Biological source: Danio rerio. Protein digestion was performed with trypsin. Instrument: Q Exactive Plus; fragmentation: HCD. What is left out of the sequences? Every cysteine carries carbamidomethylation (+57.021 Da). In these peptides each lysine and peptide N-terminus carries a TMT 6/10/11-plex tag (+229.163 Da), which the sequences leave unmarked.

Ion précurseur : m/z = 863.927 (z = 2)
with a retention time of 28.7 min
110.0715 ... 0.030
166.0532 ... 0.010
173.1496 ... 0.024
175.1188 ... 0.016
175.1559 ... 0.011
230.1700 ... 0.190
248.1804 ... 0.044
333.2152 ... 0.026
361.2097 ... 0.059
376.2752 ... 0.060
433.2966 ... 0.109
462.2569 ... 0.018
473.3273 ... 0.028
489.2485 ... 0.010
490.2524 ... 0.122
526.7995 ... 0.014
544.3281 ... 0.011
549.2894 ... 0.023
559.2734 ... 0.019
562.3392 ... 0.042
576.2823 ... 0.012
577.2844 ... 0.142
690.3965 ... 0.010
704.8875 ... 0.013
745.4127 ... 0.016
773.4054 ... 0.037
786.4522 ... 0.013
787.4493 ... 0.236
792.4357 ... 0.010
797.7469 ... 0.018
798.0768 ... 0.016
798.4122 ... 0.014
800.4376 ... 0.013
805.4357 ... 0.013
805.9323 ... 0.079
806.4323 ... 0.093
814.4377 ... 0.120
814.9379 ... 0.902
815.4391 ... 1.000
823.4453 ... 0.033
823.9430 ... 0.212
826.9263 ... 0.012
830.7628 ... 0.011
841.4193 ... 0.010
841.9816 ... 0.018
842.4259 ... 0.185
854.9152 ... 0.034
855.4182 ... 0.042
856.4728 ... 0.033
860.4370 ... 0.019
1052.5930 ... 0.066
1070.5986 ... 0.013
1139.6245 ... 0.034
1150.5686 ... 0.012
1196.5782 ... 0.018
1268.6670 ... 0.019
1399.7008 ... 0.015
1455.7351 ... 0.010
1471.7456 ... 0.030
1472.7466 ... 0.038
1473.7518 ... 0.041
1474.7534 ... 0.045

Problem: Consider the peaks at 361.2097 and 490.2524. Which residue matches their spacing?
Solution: A residue mass of 129.0426, that of glutamate (E), matches the observed gap of 129.0427.

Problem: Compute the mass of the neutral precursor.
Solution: The calculation (m/z − 1.00728) × 2 returns 1725.839 Da.

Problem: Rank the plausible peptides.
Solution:
1. MESPVS(ph)PQEGK: 99%

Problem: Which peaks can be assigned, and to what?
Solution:
230.1700,intact tag
333.2152,a1
361.2097,b1
376.2752,y1
433.2966,y2
462.2569,a2
490.2524,b2
526.7995,y8-H3PO4++
544.3281,y3-H2O
549.2894,a3
559.2734,b3-H2O
562.3392,y3
577.2844,b3
690.3965,y4
745.4127,a5
773.4054,b5
787.4493,y5
814.9379,precursor-H3PO4++
815.4391,precursor-H3PO4++ iso1
842.4259,b6-H3PO4
854.9152,precursor-H2O++
855.4182,precursor-NH3++
856.4728,y6-H3PO4
1052.5930,y8-H3PO4
1139.6245,y9-H3PO4
1150.5686,y8
1196.5782,b9-H3PO4
1268.6670,y10-H3PO4

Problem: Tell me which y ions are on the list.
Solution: y1, y2, y3, y4, y5 and y8.

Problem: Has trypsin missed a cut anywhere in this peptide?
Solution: No missed sites.